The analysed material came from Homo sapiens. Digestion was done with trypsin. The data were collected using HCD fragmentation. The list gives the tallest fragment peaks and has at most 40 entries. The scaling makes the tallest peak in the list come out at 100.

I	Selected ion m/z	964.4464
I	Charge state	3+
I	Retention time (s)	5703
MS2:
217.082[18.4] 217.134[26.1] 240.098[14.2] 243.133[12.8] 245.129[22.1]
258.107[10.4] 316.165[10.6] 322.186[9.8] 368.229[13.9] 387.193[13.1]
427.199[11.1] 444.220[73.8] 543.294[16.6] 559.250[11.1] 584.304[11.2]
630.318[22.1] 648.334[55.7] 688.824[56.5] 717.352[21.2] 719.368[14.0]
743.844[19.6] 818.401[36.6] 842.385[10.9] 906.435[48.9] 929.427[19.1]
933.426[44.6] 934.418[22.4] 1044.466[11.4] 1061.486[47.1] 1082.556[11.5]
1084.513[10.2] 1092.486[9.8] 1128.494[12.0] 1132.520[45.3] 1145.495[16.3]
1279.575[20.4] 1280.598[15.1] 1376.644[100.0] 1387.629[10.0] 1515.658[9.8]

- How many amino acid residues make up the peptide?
  A total of 26 residues.

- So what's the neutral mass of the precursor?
  2890.317 Da = 3 × (m/z − 1.00728).

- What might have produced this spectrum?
  (+43.01)-SEPVKEESSELEQPFAQDTSSVGPDR
Confidence: 0.98

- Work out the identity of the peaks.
  217.082  internal ES
217.134  internal PF-CO
240.098  internal EQ-H2O
243.133  internal EL
245.129  internal PF
258.107  internal EQ
316.165  internal PFA
387.193  y3
427.199  y4-NH3
444.220  y4
543.294  y5
559.250  internal PFAQD
584.304  b5
630.318  y6
688.824  y13++
717.352  y7
743.844  y14-H2O++
818.401  y8
842.385  b7
929.427  b8
933.426  y9
1044.466  y10-NH3
1061.486  y10
1132.520  y11
1145.495  b10
1376.644  y13
1387.629  b12

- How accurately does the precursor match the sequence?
  The calculated m/z comes out at 964.4441, for an error of +2.4 ppm.